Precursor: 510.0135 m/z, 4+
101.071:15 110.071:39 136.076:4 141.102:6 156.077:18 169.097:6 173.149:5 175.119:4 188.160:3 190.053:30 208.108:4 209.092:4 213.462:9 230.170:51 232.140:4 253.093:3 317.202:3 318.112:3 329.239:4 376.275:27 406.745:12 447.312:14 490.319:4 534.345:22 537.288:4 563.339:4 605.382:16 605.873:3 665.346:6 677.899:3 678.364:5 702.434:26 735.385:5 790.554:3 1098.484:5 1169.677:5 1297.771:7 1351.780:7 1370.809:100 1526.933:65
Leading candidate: [TMT6plex]-QDNC[Carbamidomethyl]VHDLQAHNK[TMT6plex], high
Mass error: -0.7 ppm | Cleavages seen: 3 of 12 | Precursor neutral mass: 2036.025 Da | Stretches of unproven order: Q1-D7, L8-H11
Fragment matches: Imm-Q (101.07) | Imm-H (110.07) | intact tag (230.17) | y1 (376.28) | y2 (490.32) | b7 (1098.48)

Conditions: The sample material stems from Homo sapiens. Recorded for this sample: material: esophageal biopsy; multiplexed: Barrett's esophagus, paired adjacent normal and non-Barrett's control biopsies. enzyme=trypsin. The instrument used was Q Exactive HF-X. Peaks come from MaxQuant's processed lists, in which most multiply charged fragments are given as 1+.